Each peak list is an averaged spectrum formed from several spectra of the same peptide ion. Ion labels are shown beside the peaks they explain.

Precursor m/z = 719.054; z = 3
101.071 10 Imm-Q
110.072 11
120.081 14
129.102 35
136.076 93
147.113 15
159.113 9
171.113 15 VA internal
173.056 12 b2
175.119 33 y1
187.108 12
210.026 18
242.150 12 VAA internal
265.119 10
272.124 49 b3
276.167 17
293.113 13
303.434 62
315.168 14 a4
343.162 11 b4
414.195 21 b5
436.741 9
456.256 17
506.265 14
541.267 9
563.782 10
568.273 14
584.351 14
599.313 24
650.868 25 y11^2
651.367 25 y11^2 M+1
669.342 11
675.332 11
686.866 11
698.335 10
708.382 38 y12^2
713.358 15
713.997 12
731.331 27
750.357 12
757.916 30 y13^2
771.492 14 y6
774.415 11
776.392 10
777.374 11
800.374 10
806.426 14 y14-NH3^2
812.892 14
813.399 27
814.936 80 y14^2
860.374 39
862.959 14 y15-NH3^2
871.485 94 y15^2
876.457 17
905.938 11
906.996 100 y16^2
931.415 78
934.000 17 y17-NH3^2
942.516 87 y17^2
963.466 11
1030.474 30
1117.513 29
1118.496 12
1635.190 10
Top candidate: GDVAALNVDALTEN[Deamidated]QKALRR
Confidence: 0.99
PTMs: deamidation on N14; Formula: C90H155N29O32; Calculated monoisotopic mass: 2154.1393 Da; Explained intensity: 46%; Cleavages seen: 10 of 19; Residues the ladder does not order: G1-D2, A10-N14, Q15-R19

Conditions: The sample was prepared from Escherichia coli. Fragmented by HCD.